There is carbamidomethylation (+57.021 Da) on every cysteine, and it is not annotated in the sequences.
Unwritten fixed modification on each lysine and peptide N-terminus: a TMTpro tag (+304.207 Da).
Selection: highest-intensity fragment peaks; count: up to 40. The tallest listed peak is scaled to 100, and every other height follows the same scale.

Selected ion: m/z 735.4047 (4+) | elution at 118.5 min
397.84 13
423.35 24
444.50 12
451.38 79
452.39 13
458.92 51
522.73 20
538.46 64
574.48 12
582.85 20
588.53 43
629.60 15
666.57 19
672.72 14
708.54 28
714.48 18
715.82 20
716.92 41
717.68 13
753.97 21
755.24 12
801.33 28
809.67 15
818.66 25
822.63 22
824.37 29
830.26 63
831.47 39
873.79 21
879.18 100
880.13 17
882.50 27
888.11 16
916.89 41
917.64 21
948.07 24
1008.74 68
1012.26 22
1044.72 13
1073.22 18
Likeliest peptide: EALNLAQMQEQTLQLEQQSK
Match confidence: 99%
Also possible: none
Modifications: only the fixed ones
Molecular formula: C113[13C]14H214N30[15N]4O42S
Theoretical neutral mass: 2937.5727 Da
Share of listed intensity explained: 56%
Bond coverage: 11 of 19
From protein: ATPase family AAA domain-containing protein 3B (ATAD3B, Q5T9A4)
Protein positions: 73-92
Organism: Homo sapiens
Peak annotations: [(397.84, "y4++"), (451.38, "y1+"), (452.39, "y1+ M+1"), (538.46, "y2+"), (588.53, "b8++"), (666.57, "y3+"), (714.48, "b4-H2O+"), (716.92, "b10++"), (753.97, "y10++"), (818.66, "y11++"), (822.63, "b12-H2O++"), (879.18, "b13-H2O++"), (882.50, "y12++"), (888.11, "b13++"), (948.07, "y13++"), (1008.74, "b15++"), (1012.26, "y14++"), (1044.72, "b7+"), (1073.22, "b16++")]

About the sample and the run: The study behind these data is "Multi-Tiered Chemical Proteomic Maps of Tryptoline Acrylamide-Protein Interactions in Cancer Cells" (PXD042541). Sample organism: Homo sapiens. Recorded for this sample: strain: Ramos; material: cells. Protease used: trypsin. Fragmented using CID. The fragment scans are low resolution (about ±0.5 m/z).